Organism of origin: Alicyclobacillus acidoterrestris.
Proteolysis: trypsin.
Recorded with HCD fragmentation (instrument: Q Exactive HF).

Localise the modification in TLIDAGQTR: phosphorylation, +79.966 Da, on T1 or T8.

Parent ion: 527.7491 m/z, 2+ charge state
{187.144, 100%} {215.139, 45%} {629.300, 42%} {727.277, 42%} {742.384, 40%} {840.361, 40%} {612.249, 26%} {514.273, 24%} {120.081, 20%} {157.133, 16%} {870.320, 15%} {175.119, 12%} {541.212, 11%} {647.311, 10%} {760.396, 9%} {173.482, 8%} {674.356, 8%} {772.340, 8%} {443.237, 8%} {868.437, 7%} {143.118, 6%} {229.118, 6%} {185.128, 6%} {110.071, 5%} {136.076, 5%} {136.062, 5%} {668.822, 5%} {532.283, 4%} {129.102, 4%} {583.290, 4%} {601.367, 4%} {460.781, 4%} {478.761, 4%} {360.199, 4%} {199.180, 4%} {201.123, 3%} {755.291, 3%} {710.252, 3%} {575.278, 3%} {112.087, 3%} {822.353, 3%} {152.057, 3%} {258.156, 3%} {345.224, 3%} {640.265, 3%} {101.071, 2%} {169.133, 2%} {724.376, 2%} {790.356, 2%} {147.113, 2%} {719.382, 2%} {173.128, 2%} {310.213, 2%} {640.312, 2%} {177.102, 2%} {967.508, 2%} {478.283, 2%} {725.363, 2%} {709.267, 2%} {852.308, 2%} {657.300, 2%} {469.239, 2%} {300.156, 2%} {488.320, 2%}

TLIDAGQT[Phospho]R, modified at T8. What is seen for b2 at 215.139, y6 at 727.277 and y7 at 840.361 fits T8 and does not fit T1.

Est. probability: 0.99
Fragment matches:
- 101.071: immonium Q
- 112.087: immonium R-NH3
- 175.119: y1
- 187.144: a2
- 201.123: internal ID-CO
- 215.139: b2
- 229.118: internal ID
- 258.156: y2-H3PO4
- 300.156: internal IDA
- 310.213: b3-H2O
- 443.237: y4-H3PO4
- 478.761: parent-H3PO4 2+
- 514.273: y5-H3PO4
- 541.212: y4
- 612.249: y5
- 629.300: y6-H3PO4
- 709.267: y6-H2O
- 710.252: y6-NH3
- 727.277: y6
- 742.384: y7-H3PO4
- 822.353: y7-H2O
- 840.361: y7